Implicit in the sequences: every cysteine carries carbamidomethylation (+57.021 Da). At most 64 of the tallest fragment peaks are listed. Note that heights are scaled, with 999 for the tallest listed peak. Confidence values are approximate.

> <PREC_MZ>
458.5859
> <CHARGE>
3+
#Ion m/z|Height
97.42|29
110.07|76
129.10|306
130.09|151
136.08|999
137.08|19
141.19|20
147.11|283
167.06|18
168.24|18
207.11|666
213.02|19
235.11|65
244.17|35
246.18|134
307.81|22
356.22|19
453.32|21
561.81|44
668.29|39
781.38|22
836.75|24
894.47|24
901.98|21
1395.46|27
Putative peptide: AYNSSHLELIVK
Probability correct: 90%
Other possibilities: none found
Formula: C62H100N16O19 | Share of listed intensity explained: 89% | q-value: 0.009 | Protein match: DNA repair and recombination protein RadA (radA2, A0A060HHA7) | Residues: 186-197 | Protein's organism: Nitrososphaera viennensis | Precursor neutral mass: 1372.736 Da
Marked peaks:
  147.11 y1
  246.18 y2
  235.11 b2
  129.10 y1-H2O
  130.09 y1-NH3
  561.81 y10-NH3++
  207.11 a2
  356.22 internal LEL
  110.07 imm H
  136.08 imm Y
  137.08 imm Y isotope

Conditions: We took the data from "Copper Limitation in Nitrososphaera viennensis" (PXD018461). Source organism: Nitrososphaera viennensis EN76. Sample conditions: strain: EN76; material: cells; treatment: copper limitation (TETA chelator); time: 13 days; extract: TRIzol protein extract. Protein digestion was performed with trypsin. Tandem mass spectra were obtained on Q Exactive Plus. Fragment m/z values are singly charged equivalents where a charge could be assigned, and as recorded otherwise.